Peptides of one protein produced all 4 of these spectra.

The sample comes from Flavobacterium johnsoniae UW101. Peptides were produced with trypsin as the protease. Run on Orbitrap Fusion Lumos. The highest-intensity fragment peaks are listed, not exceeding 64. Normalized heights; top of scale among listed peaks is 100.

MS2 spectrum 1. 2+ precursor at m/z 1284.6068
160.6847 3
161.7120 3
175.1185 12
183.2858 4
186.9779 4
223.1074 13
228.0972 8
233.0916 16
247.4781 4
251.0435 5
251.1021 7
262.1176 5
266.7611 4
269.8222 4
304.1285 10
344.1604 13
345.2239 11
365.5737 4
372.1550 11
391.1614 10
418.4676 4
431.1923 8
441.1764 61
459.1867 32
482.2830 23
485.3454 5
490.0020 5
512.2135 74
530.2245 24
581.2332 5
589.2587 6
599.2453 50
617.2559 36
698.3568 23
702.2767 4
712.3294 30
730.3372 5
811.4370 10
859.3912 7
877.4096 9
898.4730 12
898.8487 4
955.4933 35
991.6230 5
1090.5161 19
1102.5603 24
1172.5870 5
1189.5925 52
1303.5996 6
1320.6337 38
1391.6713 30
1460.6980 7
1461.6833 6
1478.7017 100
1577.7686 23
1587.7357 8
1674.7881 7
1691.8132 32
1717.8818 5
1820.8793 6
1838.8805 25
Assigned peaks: 175.1185: y1+ | 345.2239: y3+ | 482.2830: y4+ | 698.3568: y6+ | 811.4370: y7+ | 898.4730: y8+ | 955.4933: y9+ | 1102.5603: y10+ | 1189.5925: y11+ | 1320.6337: y12+ | 1391.6713: y13+ | 1478.7017: y14+ | 1577.7686: y15+ | 1691.8132: y16+ | 1838.8805: y17+ | 372.1550: b3+ | 459.1867: b4+ | 530.2245: b5+ | 617.2559: b6+ | 730.3372: b7+ | 877.4096: b8+ | 1090.5161: b10+ | 1303.5996: y12-NH3+ | 1460.6980: y14-H2O+ | 1461.6833: y14-NH3+ | 1674.7881: y16-NH3+ | 1820.8793: y17-H2O+ | 441.1764: b4-H2O+ | 512.2135: b5-H2O+ | 599.2453: b6-H2O+ | 712.3294: b7-H2O+ | 859.3912: b8-H2O+ | 344.1604: a3+ | 431.1923: a4+ | 589.2587: a6+ | 223.1074: int YS-CO | 233.0916: int YS-H2O | 251.1021: int YS | 262.1176: int FN
ID: [-17.0265]-QPYSASLFNVSAMSFGSLSEHAVR
Match probability: 0.99

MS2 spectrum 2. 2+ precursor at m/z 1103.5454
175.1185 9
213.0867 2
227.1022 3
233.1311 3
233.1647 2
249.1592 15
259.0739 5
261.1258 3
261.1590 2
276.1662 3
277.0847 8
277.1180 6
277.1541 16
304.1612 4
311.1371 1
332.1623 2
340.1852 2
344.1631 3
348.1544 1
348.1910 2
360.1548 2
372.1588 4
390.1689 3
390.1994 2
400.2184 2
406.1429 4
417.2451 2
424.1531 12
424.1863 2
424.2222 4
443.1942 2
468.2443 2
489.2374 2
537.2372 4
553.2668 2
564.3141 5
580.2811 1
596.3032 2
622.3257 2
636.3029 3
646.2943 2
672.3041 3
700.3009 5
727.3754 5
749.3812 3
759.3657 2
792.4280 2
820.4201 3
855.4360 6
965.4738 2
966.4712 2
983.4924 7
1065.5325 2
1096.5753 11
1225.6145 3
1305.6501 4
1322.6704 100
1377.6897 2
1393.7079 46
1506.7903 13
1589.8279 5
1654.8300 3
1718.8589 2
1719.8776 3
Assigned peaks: 175.1185: y1+ | 304.1612: y2+ | 417.2451: y3+ | 564.3141: y4+ | 727.3754: y5+ | 855.4360: y6+ | 983.4924: y7+ | 1096.5753: y8+ | 1225.6145: y9+ | 1322.6704: y10+ | 1393.7079: y11+ | 1506.7903: y12+ | 965.4738: y15++ | 277.1541: b2+ | 424.2222: b3+ | 553.2668: b4+ | 700.3009: b5+ | 400.2184: y3-NH3+ | 966.4712: y7-NH3+ | 1305.6501: y10-NH3+ | 1589.8279: y13-CH4SO+ | 636.3029: b5-CH4SO+ | 749.3812: b6-CH4SO+ | 820.4201: b7-CH4SO+ | 249.1592: a2+ | 672.3041: a5+ | 227.1022: int PE | 233.1311: int M[+15.9949]I-CO | 233.1647: int LF-CO | 259.0739: int EM[+15.9949]-H2O | 261.1258: int M[+15.9949]I | 261.1590: int LF | 277.0847: int EM[+15.9949] | 277.1180: int FE | 311.1371: int YF | 332.1623: int M[+15.9949]IA | 340.1852: int PEI | 372.1588: int EM[+15.9949]I-H2O | 390.1689: int EM[+15.9949]I | 390.1994: int LFE | 406.1429: int FEM[+15.9949]-H2O | 424.1531: int FEM[+15.9949] | 468.2443: int PEIQ | 537.2372: int LFEM[+15.9949] | 596.3032: int PEIQQ | 759.3657: int PEIQQY
ID: YLFEM[+15.9949]IAPEIQQYFIER
Match probability: 0.99

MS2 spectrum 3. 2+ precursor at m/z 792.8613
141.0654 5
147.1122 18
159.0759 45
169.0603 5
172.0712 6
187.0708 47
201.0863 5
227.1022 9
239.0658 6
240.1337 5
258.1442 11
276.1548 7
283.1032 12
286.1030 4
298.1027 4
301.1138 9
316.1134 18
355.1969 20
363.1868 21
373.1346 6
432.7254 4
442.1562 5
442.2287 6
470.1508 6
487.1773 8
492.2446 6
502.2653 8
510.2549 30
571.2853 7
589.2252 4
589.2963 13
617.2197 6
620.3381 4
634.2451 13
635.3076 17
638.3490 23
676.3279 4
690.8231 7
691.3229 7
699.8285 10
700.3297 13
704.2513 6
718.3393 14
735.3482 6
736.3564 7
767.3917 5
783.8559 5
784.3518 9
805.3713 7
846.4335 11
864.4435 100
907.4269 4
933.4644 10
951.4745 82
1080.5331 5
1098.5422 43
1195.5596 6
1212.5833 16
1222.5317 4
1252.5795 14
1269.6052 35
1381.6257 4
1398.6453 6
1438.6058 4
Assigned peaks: 147.1122: y1+ | 276.1548: y2+ | 363.1868: y3+ | 510.2549: y4+ | 638.3490: y5+ | 767.3917: y6+ | 864.4435: y7+ | 432.7254: y7++ | 951.4745: y8+ | 1098.5422: y9+ | 1212.5833: y10+ | 1269.6052: y11+ | 635.3076: y11++ | 1398.6453: y12+ | 699.8285: y12++ | 735.3482: y13++ | 187.0708: b2+ | 316.1134: b3+ | 373.1346: b4+ | 487.1773: b5+ | 634.2451: b6+ | 1222.5317: b11+ | 1438.6058: b13+ | 258.1442: y2-H2O+ | 492.2446: y4-H2O+ | 620.3381: y5-H2O+ | 846.4335: y7-H2O+ | 933.4644: y8-H2O+ | 1080.5331: y9-H2O+ | 1195.5596: y10-NH3+ | 1252.5795: y11-NH3+ | 1381.6257: y12-NH3+ | 690.8231: y12-H2O++ | 169.0603: b2-H2O+ | 298.1027: b3-H2O+ | 470.1508: b5-NH3+ | 617.2197: b6-NH3+ | 704.2513: b7-NH3+ | 159.0759: a2+ | 783.8559: prec-H2O++ | 784.3518: prec-NH3++ | 172.0712: int GN | 201.0863: int AE | 227.1022: int PE | 283.1032: int EGN-H2O | 301.1138: int EGN | 355.1969: int PEK | 442.2287: int SPEK | 502.2653: int PEKF | 589.2963: int PEKFS | 718.3393: int PEKFSE | 691.3229: y12-H2O++ isotope | 700.3297: y12++ isotope
ID: DAEGNFSPEKFSEK
Match probability: 0.99

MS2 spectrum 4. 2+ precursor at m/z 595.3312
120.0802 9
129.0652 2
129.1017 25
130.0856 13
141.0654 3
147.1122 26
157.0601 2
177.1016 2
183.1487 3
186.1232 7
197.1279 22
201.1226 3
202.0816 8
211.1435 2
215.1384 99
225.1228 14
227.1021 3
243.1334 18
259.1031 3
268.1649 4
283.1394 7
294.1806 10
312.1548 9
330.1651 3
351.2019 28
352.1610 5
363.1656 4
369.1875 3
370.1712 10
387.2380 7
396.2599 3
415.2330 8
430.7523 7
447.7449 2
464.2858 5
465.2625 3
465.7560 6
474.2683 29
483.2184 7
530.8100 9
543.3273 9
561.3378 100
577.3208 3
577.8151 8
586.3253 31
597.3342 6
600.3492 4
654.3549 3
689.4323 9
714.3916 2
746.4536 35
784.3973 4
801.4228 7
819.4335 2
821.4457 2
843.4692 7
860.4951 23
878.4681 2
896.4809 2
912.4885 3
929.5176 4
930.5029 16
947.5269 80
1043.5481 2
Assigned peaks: 147.1122: y1+ | 294.1806: y2+ | 351.2019: y3+ | 464.2858: y4+ | 561.3378: y5+ | 689.4323: y6+ | 746.4536: y7+ | 860.4951: y8+ | 430.7523: y8++ | 947.5269: y9+ | 474.2683: y9++ | 530.8100: y10++ | 243.1334: b2+ | 330.1651: b3+ | 896.4809: b9+ | 1043.5481: b10+ | 129.1017: y1-H2O+ | 130.0856: y1-NH3+ | 843.4692: y8-NH3+ | 929.5176: y9-H2O+ | 930.5029: y9-NH3+ | 465.2625: y9-H2O++ | 465.7560: y9-NH3++ | 225.1228: b2-H2O+ | 312.1548: b3-H2O+ | 483.2184: b5-H2O+ | 821.4457: b8-H2O+ | 878.4681: b9-H2O+ | 215.1384: a2+ | 586.3253: prec-H2O++ | 183.1487: int PI-CO | 186.1232: int GK | 201.1226: int LS | 202.0816: int SN | 211.1435: int PI | 259.1031: int SNG | 268.1649: int PIG | 396.2599: int GKPI | 415.2330: int PIGF | 120.0802: immonium F
ID: ELSNGKPIGFK
Match probability: 0.99

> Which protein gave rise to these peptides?
Ferredoxin-dependent glutamate synthase (Fjoh_2409, A5FH79).

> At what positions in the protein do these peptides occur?
YLFEMIAPEIQQYFIER (63-79), QPYSASLFNVSAMSFGSLSEHAVR (146-169), DAEGNFSPEKFSEK (213-226), ELSNGKPIGFK (296-306).

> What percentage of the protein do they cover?
Coverage by residue: 66 of 504 (13%).